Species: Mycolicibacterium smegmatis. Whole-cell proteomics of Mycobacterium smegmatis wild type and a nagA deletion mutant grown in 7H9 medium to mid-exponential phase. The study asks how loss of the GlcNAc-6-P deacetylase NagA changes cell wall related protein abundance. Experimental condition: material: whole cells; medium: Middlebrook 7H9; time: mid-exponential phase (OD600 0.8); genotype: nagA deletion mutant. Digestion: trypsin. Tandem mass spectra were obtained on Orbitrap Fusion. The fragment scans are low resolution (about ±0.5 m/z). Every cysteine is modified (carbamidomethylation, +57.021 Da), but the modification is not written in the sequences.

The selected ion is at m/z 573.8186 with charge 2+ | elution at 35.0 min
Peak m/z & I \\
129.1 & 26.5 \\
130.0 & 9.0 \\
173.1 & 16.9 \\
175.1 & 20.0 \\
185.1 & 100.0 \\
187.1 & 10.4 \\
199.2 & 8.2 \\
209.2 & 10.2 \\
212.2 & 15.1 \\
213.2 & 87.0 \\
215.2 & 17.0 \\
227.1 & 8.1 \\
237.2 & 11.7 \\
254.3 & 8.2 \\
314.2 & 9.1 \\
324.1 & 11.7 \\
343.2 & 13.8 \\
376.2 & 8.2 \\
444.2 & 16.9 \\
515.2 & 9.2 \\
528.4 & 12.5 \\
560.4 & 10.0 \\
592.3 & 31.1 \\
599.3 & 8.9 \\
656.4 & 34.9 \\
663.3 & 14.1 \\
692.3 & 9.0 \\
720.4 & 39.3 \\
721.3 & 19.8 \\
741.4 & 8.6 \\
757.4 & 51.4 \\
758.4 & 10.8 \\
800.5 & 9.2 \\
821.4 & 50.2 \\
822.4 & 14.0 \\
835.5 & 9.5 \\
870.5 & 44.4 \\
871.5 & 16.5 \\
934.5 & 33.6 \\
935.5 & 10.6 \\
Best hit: IVITGAGGM[+15.9949]VGR
Reliability: 0.99
Theoretical neutral mass: 1145.6227 Da
Error: -0.0 ppm
Cleavages seen: 6 of 11
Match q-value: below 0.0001
From protein: dTDP-4-dehydrorhamnose reductase (rmlD, A0QTF8)
Residues: 36-47
Organism: Mycolicibacterium smegmatis
Measured neutral mass: 1145.623 Da
Residues the ladder does not order: I1-V2, G7-G11
Peak annotations:
* 175.1 = y1
* 592.3 = y6
* 663.3 = y7
* 720.4 = y8
* 821.4 = y9
* 934.5 = y10
* 213.2 = b2
* 215.2 = y2-17
* 314.2 = y3-17
* 185.1 = a2
* 721.3 = y8 isotope
* 822.4 = y9 isotope
* 935.5 = y10 isotope